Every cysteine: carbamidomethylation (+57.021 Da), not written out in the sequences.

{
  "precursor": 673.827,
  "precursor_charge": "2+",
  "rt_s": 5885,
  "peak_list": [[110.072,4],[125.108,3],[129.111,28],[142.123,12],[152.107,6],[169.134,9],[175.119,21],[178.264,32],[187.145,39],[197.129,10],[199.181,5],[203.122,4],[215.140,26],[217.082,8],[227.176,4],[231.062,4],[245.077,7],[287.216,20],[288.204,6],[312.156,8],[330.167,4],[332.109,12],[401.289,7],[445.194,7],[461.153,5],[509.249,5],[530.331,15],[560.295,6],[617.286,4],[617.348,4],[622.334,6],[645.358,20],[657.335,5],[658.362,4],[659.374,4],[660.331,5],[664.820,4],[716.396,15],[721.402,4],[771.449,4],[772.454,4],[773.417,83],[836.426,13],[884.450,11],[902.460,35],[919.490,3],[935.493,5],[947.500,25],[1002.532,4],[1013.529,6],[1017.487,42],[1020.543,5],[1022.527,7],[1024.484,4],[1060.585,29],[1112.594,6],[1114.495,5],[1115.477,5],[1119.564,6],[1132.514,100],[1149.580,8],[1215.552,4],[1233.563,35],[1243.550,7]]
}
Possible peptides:
- LTDDEGADELLR (0.99)
Explained intensity: 65%
Bonds covered: 11 of 11
From protein: Probable hydroxypyruvate isomerase protein (RHE_CH02358, Q2K7P8)
Location: 69-80
Species: Rhizobium etli
Precursor neutral mass: 1345.639 Da
Order taken from the database: none
Annotation: 175.12 y(1), 288.20 y(2), 401.29 y(3), 530.33 y(4), 645.36 y(5), 716.40 y(6), 773.42 y(7), 902.46 y(8), 1017.49 y(9), 509.25 y(9)^2+, 1132.51 y(10), 1233.56 y(11), 617.29 y(11)^2+, 215.14 b(2), 330.17 b(3), 445.19 b(4), 884.45 y(8)-H2O, 1114.50 y(10)-H2O, 1215.55 y(11)-H2O, 197.13 b(2)-H2O, 312.16 b(3)-H2O, 187.15 a(2), 664.82 p-H2O^2+, 199.18 internal LL-CO, 217.08 internal TD, 227.18 internal LL, 231.06 internal DD, 245.08 internal DE, 332.11 internal TDD, 461.15 internal TDDE

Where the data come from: Source organism: Rhizobium etli CFN 42. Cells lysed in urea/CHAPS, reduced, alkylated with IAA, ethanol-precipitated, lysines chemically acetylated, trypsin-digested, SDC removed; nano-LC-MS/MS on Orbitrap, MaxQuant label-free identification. Sample conditions: strain: CFN42; material: free-living cells; setting: free-living culture; time: 6 h growth; medium: minimal medium with ammonium chloride and succinate. Enzyme: trypsin. Precursors were fragmented using HCD; instrument: LTQ.